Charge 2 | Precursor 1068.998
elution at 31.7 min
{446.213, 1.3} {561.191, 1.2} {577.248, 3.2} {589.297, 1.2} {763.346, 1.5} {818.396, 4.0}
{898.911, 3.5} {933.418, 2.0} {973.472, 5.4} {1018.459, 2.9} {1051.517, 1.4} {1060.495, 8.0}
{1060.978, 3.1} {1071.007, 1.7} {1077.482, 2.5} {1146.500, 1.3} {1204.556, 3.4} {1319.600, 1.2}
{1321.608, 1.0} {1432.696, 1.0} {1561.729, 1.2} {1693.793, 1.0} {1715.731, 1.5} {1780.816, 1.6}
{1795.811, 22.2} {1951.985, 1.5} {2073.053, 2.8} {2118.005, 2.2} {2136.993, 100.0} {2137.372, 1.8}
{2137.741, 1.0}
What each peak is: 446.213 [b4] | 577.248 [b5] | 589.297 [y5] | 763.346 [y6] | 818.396 [b7] | 933.418 [b8] | 973.472 [y8] | 1060.495 [y9] | 1077.482 [b10] | 1146.500 [b11-18] | 1204.556 [y11] | 1319.600 [y12] | 1432.696 [y13] | 2136.993 [p]
Suggested sequence: ANM[+15.9949]LMQLDGSSPIC[+71.0371]EDIGR (confidence 80%) / ANMLM[+15.9949]QLDGSSPIC[+71.0371]EDIGR (confidence 10%)

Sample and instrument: Biological source: Phytophthora nicotianae. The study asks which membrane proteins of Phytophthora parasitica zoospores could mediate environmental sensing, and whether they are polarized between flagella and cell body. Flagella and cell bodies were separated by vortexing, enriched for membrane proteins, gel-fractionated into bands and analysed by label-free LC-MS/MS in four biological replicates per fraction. Experimental condition: material: zoospore flagella membrane fraction; time: zoospore stage; medium: V8 liquid medium, then 2% water agar for 7 days, zoospores released in water; extract: membrane-enriched (Mem-PER), SDS-PAGE gel band in-gel tryptic digest. Proteins were proteolysed with trypsin. Source instrument: timsTOF Pro.